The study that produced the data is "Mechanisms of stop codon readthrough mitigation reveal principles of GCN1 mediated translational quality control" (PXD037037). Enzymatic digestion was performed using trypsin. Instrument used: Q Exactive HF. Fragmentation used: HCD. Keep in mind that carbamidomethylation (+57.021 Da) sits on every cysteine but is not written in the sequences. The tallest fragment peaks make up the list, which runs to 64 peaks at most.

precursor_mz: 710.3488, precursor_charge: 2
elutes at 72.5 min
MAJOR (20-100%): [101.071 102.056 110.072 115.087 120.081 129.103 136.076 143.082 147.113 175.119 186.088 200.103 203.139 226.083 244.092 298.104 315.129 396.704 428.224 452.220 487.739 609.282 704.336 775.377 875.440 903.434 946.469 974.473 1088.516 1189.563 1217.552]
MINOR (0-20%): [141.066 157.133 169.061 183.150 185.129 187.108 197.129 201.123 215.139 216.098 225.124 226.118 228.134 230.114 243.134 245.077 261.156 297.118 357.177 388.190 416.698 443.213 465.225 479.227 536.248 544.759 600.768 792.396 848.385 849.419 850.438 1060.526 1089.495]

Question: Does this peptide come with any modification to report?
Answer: None to report.

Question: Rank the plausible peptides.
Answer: AAERFEAQANELA (prob. 99%)

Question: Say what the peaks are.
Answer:
101.071  Q immonium
102.056  E immonium
115.087  a2
120.081  F immonium
143.082  b2
185.129  y2-H2O
186.088  int AN
200.103  int AQ
203.139  y2
215.139  int EL-CO
216.098  int NE-CO
225.124  int EL-H2O
226.083  int NE-H2O
243.134  int EL
244.092  int NE
297.118  int ANE-H2O
315.129  int ANE
357.177  int NEL
388.190  b7 2+
428.224  b4
443.213  b8-H2O 2+
452.220  b8 2+
479.227  b9-NH3 2+
487.739  b9 2+
536.248  b10-NH3 2+
544.759  b10 2+
600.768  b11-NH3 2+
609.282  b11 2+
704.336  b6
775.377  b7
875.440  a8
903.434  b8
946.469  a9
974.473  b9
1088.516  b10
1189.563  a11
1217.552  b11